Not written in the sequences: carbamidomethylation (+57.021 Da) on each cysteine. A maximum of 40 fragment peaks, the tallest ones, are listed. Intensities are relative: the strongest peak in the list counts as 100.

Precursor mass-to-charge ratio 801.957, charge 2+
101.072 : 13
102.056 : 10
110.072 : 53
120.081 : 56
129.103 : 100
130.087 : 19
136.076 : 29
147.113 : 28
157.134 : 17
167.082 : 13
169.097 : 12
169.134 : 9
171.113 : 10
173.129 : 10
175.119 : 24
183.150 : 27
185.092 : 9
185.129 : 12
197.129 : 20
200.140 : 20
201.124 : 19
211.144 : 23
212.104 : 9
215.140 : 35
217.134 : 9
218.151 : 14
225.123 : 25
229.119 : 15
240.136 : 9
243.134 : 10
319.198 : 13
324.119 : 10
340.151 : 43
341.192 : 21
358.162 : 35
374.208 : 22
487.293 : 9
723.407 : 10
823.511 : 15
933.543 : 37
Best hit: ELDLAKPIYLQTAK
Assignment confidence: confident
Elemental formula: C74H123N17O22
Theoretical neutral mass: 1601.9029 Da
Matched intensity: 56%
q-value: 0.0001
Source protein: S-adenosylmethionine synthase (eth-1, P48466)
Organism: Neurospora crassa
Precursor neutral mass: 1601.899 Da
Residues whose order the peaks leave open: E1-L2, L4-K6, P7-I8, Y9-Q11
Assigned peaks:
ion	m/z
immonium Q	101.072
a1	102.056
y1-18	129.103
y1-17	130.087
immonium Y	136.076
y1	147.113
y2-18	200.140
y2-17	201.124
a2	215.140
y2	218.151
b2-18	225.123
b2	243.134
y3	319.198
b3-18	340.151
b3	358.162
PIY internal	374.208
PIYL internal	487.293
y6	723.407
y8	933.543

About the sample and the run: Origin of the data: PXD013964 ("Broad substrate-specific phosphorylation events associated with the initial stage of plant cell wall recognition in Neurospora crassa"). Sample species: Neurospora crassa. Digestion enzyme: trypsin. Acquisition instrument: Q Exactive.